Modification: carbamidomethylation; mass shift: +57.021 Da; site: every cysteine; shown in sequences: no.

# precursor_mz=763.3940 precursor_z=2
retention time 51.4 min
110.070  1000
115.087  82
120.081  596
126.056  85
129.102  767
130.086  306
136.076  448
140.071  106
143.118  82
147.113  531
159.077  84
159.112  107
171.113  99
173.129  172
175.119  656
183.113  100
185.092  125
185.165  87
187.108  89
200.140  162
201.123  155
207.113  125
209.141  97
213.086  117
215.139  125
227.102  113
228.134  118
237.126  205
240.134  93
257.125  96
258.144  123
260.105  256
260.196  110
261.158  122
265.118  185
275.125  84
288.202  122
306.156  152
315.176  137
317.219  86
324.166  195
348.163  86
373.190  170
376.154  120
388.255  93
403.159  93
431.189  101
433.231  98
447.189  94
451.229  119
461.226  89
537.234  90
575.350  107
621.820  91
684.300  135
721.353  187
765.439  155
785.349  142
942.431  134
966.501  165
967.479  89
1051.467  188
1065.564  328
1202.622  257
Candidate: SVHHVEFDVVTTR
Confidence: high, 99%
PTMs: none; Elemental formula: C67H104N20O21; Calculated monoisotopic mass: 1524.7685 Da; Matched intensity: 32%; Protein match: Proteasome subunit beta (G4VSW3); Residues: 253-265
Fragment annotation:
110.070  1000 [immonium H]
115.087  82 [?]
120.081  596 [immonium F]
126.056  85 [?]
129.102  767 [?]
130.086  306 [?]
136.076  448 [?]
140.071  106 [?]
143.118  82 [?]
147.113  531 [?]
159.077  84 [?]
159.112  107 [a2]
171.113  99 [?]
173.129  172 [?]
175.119  656 [y1]
183.113  100 [?]
185.092  125 [?]
185.165  87 [?]
187.108  89 [b2]
200.140  162 [?]
201.123  155 [?]
207.113  125 [?]
209.141  97 [?]
213.086  117 [?]
215.139  125 [?]
227.102  113 [?]
228.134  118 [?]
237.126  205 [?]
240.134  93 [?]
257.125  96 [?]
258.144  123 [?]
260.105  256 [?]
260.196  110 [?]
261.158  122 [?]
265.118  185 [?]
275.125  84 [?]
288.202  122 [?]
306.156  152 [b3-H2O]
315.176  137 [?]
317.219  86 [?]
324.166  195 [b3]
348.163  86 [?]
373.190  170 [?]
376.154  120 [?]
388.255  93 [?]
403.159  93 [?]
431.189  101 [?]
433.231  98 [a4]
447.189  94 [?]
451.229  119 [?]
461.226  89 [b4]
537.234  90 [?]
575.350  107 [y5]
621.820  91 [?]
684.300  135 [?]
721.353  187 [?]
765.439  155 [?]
785.349  142 [?]
942.431  134 [?]
966.501  165 [?]
967.479  89 [?]
1051.467  188 [?]
1065.564  328 [y9]
1202.622  257 [y10]

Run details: Taxon: Schistosoma mansoni. Experimental condition: material: male head; time: adult, 45 days after mouse infection; sex: male. Enzyme used for proteolysis: trypsin.